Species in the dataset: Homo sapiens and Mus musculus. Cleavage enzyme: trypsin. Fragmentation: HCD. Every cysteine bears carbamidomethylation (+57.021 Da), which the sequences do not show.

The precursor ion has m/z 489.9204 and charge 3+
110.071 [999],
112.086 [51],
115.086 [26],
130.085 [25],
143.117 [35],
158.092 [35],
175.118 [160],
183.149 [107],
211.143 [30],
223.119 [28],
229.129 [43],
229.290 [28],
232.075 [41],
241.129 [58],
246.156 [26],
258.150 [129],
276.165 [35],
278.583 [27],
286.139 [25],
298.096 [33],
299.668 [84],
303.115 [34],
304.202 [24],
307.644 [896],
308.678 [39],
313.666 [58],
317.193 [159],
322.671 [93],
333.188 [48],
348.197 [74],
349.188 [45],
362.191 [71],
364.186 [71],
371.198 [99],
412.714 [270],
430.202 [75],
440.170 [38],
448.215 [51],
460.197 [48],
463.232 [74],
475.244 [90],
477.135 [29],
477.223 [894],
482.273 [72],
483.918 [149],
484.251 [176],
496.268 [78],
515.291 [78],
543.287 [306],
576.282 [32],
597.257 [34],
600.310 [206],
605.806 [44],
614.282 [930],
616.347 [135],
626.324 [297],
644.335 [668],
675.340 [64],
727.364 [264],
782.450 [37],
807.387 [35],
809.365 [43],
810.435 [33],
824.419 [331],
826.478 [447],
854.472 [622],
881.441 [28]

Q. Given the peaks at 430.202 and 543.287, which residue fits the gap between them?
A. The gap amounts to 113.085; the matching residue is leucine or isoleucine (L/I) at residue mass 113.084.

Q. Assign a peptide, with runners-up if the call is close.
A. TRDGLTPLHCAAR
P(correct): 99%

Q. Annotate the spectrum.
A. 175.118: y1 | 246.156: y2 | 317.193: y3 | 477.223: y4 | 614.282: y5 | 307.644: y5^2+ | 727.364: y6 | 364.186: y6^2+ | 824.419: y7 | 412.714: y7^2+ | 463.232: y8^2+ | 605.806: y11^2+ | 430.202: b4 | 543.287: b5 | 644.335: b6 | 322.671: b6^2+ | 371.198: b7^2+ | 854.472: b8 | 496.268: b9^2+ | 576.282: b10^2+ | 158.092: y1-NH3 | 229.129: y2-NH3 | 460.197: y4-NH3 | 597.257: y5-NH3 | 807.387: y7-NH3 | 675.340: y12-NH3^2+ | 241.129: b2-NH3 | 626.324: b6-H2O | 313.666: b6-H2O^2+ | 362.191: b7-H2O^2+ | 515.291: a5 | 826.478: a8 | 483.918: precursor-H2O^3+ | 183.149: internal PL-CO | 211.143: internal PL | 232.075: internal CA | 286.139: internal DGL | 298.096: internal HC | 440.170: internal HCAA | 110.071: H immonium | 112.086: R-NH3 immonium | 484.251: precursor-H2O^3+ iso1

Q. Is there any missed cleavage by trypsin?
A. 1 missed: after R2.

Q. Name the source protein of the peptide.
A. Ankyrin-2 (ANK2, Q01484, Homo sapiens), residues 296 to 308 (not unique: other genes encoding it, 1).

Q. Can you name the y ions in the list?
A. y1, y2, y3, y4, y5, y6, y7, y8 and y11.